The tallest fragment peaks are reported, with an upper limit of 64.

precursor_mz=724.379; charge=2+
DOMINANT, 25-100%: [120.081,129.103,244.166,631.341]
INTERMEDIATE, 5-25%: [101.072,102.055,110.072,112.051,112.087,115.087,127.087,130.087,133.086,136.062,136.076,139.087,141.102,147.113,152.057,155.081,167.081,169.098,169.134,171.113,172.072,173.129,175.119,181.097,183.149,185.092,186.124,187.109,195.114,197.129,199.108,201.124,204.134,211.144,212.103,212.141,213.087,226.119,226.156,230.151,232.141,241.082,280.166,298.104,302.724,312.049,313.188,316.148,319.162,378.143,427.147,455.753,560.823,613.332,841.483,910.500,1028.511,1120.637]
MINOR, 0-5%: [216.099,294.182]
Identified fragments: y1+ +K 147.113, y2+ +G 204.134, y3+ +D 319.162, y6+ +PSK 631.341, y8+ +PL 841.483, b2+ +TK 230.151, y1-H2O+ 129.103, y1-NH3+ 130.087, y2-H2O+ 186.124, y2-NH3+ 187.109, y6-H2O+ 613.332, y9-H3PO4+ 910.500, y9-H3PO4++ 455.753, y11-H3PO4+ 1120.637, y11-H3PO4++ 560.823, b2-H2O+ 212.141, internal PSK 313.188, internal PLS[Phospho] 378.143
First choice: TKPLS[Phospho]PLPSKDGK
ID confidence: very strong
Next best: n/a
Formula: C61H107N16O22P; Cleavages seen: 6 of 12; Measured neutral mass: 1446.743 Da; Residues whose order the peaks leave open: T1-K2, P3-S5, P6-L7, P8-K10

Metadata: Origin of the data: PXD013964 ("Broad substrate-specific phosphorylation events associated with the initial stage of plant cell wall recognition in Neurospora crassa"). The sample derives from Neurospora crassa. Sample conditions: strain: FGSC 2489; genotype: wild type; medium: Vogel's salts, pre-grown on 2% sucrose; treatment: D-glucose; dose: 2 mM; time: 2 minute; extract: IMAC phosphopeptide enrichment. The protease here was trypsin. Acquired on Q Exactive.